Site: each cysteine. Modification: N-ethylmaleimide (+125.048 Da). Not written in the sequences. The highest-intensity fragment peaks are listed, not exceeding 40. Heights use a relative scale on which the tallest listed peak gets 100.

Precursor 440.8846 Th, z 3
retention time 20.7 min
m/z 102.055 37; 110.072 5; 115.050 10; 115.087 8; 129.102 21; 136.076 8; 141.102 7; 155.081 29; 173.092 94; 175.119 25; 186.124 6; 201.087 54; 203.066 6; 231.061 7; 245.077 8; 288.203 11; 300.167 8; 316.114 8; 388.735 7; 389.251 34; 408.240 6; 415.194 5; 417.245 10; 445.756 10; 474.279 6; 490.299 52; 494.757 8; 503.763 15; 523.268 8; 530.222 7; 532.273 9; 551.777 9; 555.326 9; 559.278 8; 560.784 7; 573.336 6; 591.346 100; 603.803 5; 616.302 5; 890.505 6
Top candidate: AEDDGK(+114.04)TTTIR
Probability correct: 0.99
Lower-ranked matches: none
Modifications: a diglycine remnant of ubiquitin on K6; Elemental formula: C52H89N17O23; Theoretical neutral mass: 1319.6317 Da; Bond coverage: 9 of 10; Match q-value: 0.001; Protein match: Up-regulated in Daf-2 domain-containing protein (pud-1.2, G5EET8); Protein positions: 119-129; Peptide ends: one end was not made by the enzyme; Order not fixed by the main ion series: A1-E2
Labelled peaks: {"102.06": "imm(E)", "173.09": "a2", "175.12": "y1", "186.12": "y3-H2O^2+", "201.09": "b2", "203.07": "int. DD-CO", "231.06": "int. DD", "245.08": "int. ED", "288.20": "y2", "300.17": "int. GK(+114.04)", "316.11": "b3", "389.25": "y3", "408.24": "y6-H2O^2+", "415.19": "int. DGK(+114.04)", "417.25": "y6^2+", "445.76": "y7^2+", "490.30": "y4", "494.76": "y8-NH3^2+", "530.22": "int. DDGK(+114.04)", "551.78": "y9-H2O^2+", "560.78": "y9^2+", "573.34": "y5-H2O", "591.35": "y5", "616.30": "y10-H2O^2+", "890.51": "y7"}

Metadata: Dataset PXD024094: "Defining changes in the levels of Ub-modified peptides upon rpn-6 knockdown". The biological material was derived from Caenorhabditis elegans. The sample: material: whole worms; genotype: wild type; time: day 5 of adulthood; extract: diGly (K-ε-GG) peptide enrichment; treatment: vector RNAi (control). The protease used was trypsin. MS2 spectra: HCD, acquired on Q Exactive HF.